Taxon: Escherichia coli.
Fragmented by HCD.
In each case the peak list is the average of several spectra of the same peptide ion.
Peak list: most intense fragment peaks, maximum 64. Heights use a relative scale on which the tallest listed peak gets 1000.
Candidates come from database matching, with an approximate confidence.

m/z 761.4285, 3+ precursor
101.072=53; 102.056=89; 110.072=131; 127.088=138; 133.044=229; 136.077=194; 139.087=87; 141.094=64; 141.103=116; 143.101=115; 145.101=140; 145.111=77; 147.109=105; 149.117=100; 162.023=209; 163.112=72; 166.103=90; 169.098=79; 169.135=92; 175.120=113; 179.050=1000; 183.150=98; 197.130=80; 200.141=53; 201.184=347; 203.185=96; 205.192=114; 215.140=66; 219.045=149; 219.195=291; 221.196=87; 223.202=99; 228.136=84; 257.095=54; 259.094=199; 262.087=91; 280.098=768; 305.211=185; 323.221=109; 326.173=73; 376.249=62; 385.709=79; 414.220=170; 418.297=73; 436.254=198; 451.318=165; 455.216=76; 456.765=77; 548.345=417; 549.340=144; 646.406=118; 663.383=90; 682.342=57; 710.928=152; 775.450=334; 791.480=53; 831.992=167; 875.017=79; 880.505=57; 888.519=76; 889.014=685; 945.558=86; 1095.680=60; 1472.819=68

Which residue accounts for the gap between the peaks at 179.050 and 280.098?
Delta = 101.048; match: threonine (T) (residue mass 101.048).

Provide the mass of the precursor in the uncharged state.
2281.264 Da, obtained as 3 × (m/z − 1.00728).

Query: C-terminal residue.
It is cysteine (C).

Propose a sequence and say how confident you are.
(+304.21)-MLNK(+304.21)PVEELNIITC(+57.02)
Match probability: 99%
Alternatives: none in contention

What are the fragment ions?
{"immonium E": 102.056, "immonium C(cam)": 133.044, "internal-PV-CO": 169.135, "y1+": 179.050, "internal-PV": 197.130, "internal-LN-CO": 200.141, "internal-IT": 215.140, "internal-LN": 228.136, "internal-EE": 259.094, "y2-H2O+": 262.087, "y2+": 280.098, "intact tag": 305.211, "internal-PVE": 326.173, "b1+": 436.254, "internal-PVEE": 455.216, "b4++": 548.345, "b2+": 549.340, "b6++": 646.406, "b3+": 663.383, "internal-PVEELN": 682.342, "b7++": 710.928, "b8++": 775.450, "b9++": 831.992, "b10-NH3++": 880.505, "b10++": 889.014, "b11++": 945.558, "b4+": 1095.680}

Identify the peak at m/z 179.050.
Peak at m/z 179.050, assigned y1+: the last residue (C), charge 1+.

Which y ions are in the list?
y1 and y2.

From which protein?
Acetate kinase (ackA, P0A6A3), residues 196 to 209.

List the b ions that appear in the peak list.
b1, b2, b3, b4, b6, b7, b8, b9, b10 and b11.